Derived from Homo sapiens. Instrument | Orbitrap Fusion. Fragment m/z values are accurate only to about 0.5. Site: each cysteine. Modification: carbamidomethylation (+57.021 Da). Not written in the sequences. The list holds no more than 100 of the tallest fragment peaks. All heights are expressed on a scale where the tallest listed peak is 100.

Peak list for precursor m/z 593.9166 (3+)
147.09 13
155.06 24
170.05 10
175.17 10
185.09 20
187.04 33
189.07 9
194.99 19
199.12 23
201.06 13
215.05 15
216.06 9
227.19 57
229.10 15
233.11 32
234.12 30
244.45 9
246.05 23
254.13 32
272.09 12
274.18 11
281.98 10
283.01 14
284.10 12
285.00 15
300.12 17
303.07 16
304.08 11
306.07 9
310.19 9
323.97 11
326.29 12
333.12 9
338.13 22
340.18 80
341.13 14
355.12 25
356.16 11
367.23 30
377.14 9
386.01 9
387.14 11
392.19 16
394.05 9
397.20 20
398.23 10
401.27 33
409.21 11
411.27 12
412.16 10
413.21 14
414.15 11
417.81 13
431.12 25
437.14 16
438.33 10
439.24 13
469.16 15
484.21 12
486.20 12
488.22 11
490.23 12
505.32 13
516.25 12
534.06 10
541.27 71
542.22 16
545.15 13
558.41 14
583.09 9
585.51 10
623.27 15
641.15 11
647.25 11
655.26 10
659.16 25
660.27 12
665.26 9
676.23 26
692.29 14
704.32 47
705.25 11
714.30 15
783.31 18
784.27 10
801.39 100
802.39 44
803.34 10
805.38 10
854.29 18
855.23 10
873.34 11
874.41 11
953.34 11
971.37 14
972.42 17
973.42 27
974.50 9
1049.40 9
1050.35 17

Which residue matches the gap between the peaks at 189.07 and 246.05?
The distance between the peaks is 56.98, which fits the residue mass of glycine (G), 57.02.

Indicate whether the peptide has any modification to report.
Yes. On the peptide: a heavy SILAC label on K19.

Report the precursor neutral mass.
A neutral mass of 1778.728 Da follows from (m/z − 1.00728) × 3.

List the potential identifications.
MGGGGAMNMGDPYGSGGQK(+8)
Confidence in the match: 0.99

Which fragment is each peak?
y1 = 155.06, y3 = 340.18, y4 = 397.20, y5 = 484.21, y6 = 541.27, y7 = 704.32, y8 = 801.39, y8(2+) = 401.27, y10 = 973.42, b2 = 189.07, b3 = 246.05, b4 = 303.07, b6 = 431.12, b8 = 676.23, b11(2+) = 490.23, b15(2+) = 692.29, b8-NH3 = 659.16, y6+i = 542.22, b8-NH3+i = 660.27, y7+i = 705.25, y8+i = 802.39, y10+i = 974.50

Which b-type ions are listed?
b2, b3, b4, b6, b8, b11 and b15.

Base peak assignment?
Identity of m/z 801.39: y8 - the last 8 residues (PYGSGGQK), charge 1+.

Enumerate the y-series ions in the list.
y1, y3, y4, y5, y6, y7, y8 and y10.